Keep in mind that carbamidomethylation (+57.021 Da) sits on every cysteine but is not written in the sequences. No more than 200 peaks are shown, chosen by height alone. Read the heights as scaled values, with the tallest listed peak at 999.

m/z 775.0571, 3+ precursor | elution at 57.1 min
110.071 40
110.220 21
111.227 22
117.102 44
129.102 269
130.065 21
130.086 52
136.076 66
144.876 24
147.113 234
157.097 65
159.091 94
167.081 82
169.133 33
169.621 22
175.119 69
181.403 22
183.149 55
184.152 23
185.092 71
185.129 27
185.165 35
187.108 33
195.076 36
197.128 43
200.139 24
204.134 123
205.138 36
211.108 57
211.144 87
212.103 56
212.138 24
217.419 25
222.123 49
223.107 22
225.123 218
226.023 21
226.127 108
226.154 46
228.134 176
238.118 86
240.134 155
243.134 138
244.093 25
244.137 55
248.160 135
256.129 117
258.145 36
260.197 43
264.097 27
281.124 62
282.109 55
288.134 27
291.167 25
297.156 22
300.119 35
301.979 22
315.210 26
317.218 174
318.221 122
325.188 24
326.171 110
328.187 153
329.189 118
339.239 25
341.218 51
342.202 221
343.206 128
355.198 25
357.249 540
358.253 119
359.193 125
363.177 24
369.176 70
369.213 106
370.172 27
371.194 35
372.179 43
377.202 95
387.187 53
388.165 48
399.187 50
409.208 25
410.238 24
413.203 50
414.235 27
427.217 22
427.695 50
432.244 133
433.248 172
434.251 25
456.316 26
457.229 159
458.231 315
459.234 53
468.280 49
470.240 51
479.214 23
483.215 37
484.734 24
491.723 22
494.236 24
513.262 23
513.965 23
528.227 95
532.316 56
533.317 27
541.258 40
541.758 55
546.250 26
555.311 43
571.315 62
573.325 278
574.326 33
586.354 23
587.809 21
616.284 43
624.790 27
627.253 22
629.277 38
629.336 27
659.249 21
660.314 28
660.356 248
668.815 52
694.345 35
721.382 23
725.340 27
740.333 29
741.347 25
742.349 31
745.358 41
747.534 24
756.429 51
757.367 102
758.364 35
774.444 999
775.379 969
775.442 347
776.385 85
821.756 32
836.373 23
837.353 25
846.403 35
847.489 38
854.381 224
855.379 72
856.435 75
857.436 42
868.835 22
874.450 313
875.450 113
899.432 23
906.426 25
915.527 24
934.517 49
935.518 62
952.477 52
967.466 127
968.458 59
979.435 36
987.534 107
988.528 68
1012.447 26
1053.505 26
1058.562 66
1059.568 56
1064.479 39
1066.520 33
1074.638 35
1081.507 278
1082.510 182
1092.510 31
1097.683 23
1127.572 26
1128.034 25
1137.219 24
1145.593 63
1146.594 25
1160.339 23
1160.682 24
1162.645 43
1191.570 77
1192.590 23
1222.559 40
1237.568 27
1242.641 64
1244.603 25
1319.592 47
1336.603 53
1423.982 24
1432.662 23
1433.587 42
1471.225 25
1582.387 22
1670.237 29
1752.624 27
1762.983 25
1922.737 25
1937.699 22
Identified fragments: 147.113 (y1 +K); 248.160 (y2 +T); 377.202 (y3 +E); 573.325 (y5 +PV); 660.356 (y6 +S); 874.450 (y8 +VD); 987.534 (y9 +I); 1058.562 (y10 +A); 1145.593 (y11 +S); 228.134 (b2 +VQ); 388.165 (b3 +C); 725.340 (b6 +ISH); 363.177 (b6^2); 854.381 (b7 +E); 427.695 (b7^2); 967.466 (b8 +I); 1081.507 (b9 +N); 541.258 (b9^2); 668.815 (b12^2 +PSA); 129.102 (y1-H2O); 130.086 (y1-NH3); 359.193 (y3-H2O); 555.311 (y5-H2O); 757.367 (y7-H2O); 856.435 (y8-H2O); 211.108 (b2-NH3); 836.373 (b7-H2O); 837.353 (b7-NH3); 1064.479 (b9-NH3); 624.790 (b11-NH3^2); 1319.592 (b12-NH3); 200.139 (a2); 238.118 (int PSA-H2O); 256.129 (int PSA); 282.109 (int DSP-H2O); 300.119 (int DSP); 325.188 (int INP); 326.171 (int PVE); 328.187 (int IVD); 369.213 (int PSAI); 370.172 (int NPSA); 399.187 (int VDSP); 413.203 (int SPVE); 427.217 (int PVET); 468.280 (int PSAIV); 494.236 (int HEIN); 110.071 (H immonium); 574.326 (y5 M+1); 758.364 (y7-H2O M+1); 855.379 (b7 M+1); 857.436 (y8-H2O M+1); 875.450 (y8 M+1); 1059.568 (y10 M+1); 1082.510 (b9 M+1); 1146.594 (y11 M+1)
Leading candidate: VQCISHEINPSAIVDSPVETK
Confidence: almost certain
Lower-ranked matches: none close
PTMs: only the fixed ones
Chemical formula: C99H163N27O35S
Calculated mass: 2322.1526 Da
Precursor mass error: -1.3 ppm
Explained intensity: 34%
Backbone bonds with an ion: 15 of 20
Protein match: Serine/threonine-protein kinase Nek1 (NEK1, Q96PY6)
Protein's organism: Homo sapiens
Precursor neutral mass: 2322.149 Da
Stretches of unproven order: V1-Q2, I4-H6, V14-D15, P17-V18

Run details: Species of origin: Homo sapiens. The sample: clinical group: histologically normal; time: adult; material: testis; extract: basic reversed-phase peptide fractionation; method: basic reversed-phase fractionation, LTQ Orbitrap Elite; fraction: 08. Protease for the digest: trypsin. Fragment ions were generated by HCD.